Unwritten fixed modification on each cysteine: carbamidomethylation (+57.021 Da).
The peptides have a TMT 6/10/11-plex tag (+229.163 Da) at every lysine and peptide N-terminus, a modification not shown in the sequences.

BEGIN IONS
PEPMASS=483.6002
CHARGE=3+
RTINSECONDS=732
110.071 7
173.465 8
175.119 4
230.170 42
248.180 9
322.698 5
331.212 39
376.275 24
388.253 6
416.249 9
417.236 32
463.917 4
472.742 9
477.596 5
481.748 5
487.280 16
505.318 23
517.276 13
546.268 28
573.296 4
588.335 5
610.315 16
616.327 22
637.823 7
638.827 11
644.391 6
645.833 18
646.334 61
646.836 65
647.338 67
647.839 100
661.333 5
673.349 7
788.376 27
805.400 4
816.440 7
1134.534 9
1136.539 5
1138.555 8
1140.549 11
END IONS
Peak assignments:
230.170  intact tag
322.698  y3-NH3²⁺
331.212  y3²⁺
376.275  y1
388.253  a1
416.249  b1
417.236  y5²⁺
472.742  b6²⁺
477.596  p-H2O³⁺
487.280  b2
505.318  y2
517.276  y7²⁺
588.335  a3
616.327  b3
644.391  y3-NH3
673.349  b4
788.376  b5
816.440  y5-NH3
Top hit: WAEGDREK (confidence 99%)
PTMs: only the fixed ones
Elemental formula: C58[13C]8H103N15[15N]2O19
Calculated monoisotopic mass: 1447.7825 Da
Precursor mass error: -2.6 ppm
Bonds covered: 7 of 7
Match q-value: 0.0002
Protein match: amidase (CTHT_0059210, G0SD75)
Organism: Chaetomium thermophilum

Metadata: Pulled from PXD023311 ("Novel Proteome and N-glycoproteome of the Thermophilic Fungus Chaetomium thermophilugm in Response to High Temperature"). The material is from Thermochaetoides thermophila. Conditions of this sample: strain: CGMCC 3.17990; material: mycelium; medium: CCM medium; time: 3 days growth; temperature: 30, 50 and 55 °C mixed in one TMT set; fraction: 9. The proteins had been digested by trypsin. MS instrument: Q Exactive Plus | fragmentation: HCD.